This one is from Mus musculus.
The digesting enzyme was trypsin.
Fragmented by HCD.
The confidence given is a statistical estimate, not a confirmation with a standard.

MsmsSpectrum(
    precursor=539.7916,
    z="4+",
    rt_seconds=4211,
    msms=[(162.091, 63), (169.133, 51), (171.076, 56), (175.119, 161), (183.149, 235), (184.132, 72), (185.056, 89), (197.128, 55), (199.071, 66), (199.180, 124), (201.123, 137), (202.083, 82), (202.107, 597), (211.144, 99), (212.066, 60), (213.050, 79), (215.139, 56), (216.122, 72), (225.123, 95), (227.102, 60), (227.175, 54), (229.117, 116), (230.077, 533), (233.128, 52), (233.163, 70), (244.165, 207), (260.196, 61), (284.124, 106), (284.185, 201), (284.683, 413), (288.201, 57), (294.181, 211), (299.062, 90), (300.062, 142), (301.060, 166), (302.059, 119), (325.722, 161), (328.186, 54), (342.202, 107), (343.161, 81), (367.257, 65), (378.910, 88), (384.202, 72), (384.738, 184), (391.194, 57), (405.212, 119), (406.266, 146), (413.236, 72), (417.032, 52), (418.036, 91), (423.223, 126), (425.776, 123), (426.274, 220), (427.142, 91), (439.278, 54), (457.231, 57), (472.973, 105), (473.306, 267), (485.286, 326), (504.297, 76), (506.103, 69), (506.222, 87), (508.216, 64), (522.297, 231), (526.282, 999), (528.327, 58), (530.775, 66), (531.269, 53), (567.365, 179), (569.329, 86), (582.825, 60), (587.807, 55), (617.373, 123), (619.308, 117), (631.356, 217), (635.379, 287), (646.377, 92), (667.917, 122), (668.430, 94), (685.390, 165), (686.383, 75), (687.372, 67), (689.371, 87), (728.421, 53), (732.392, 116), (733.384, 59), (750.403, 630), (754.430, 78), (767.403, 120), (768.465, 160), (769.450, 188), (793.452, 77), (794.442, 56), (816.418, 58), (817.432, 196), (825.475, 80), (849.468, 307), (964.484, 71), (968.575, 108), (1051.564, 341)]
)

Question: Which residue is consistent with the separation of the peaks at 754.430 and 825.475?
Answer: The match is alanine (A): gap 71.045, residue mass 71.037.

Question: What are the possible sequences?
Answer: IIDINYYPIPEAHLSNKR [secure, 99%]

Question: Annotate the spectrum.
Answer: 526.282 -> y9++, 1051.564 -> y9, 631.356 -> y11++, 175.119 -> y1, 199.180 -> a2, 617.373 -> y5, 732.392 -> b6, 342.202 -> b3, 569.329 -> b5, 825.475 -> y7, 754.430 -> y6, 504.297 -> y4, 413.236 -> y7++, 582.825 -> y10++, 227.175 -> b2
Looks chimeric with: DNVDLVEFK/2 at m/z 539.77, with 230.077 -> b2, 294.181 -> y2, 423.223 -> y3, 635.379 -> y5, 750.403 -> y6, 849.468 -> y7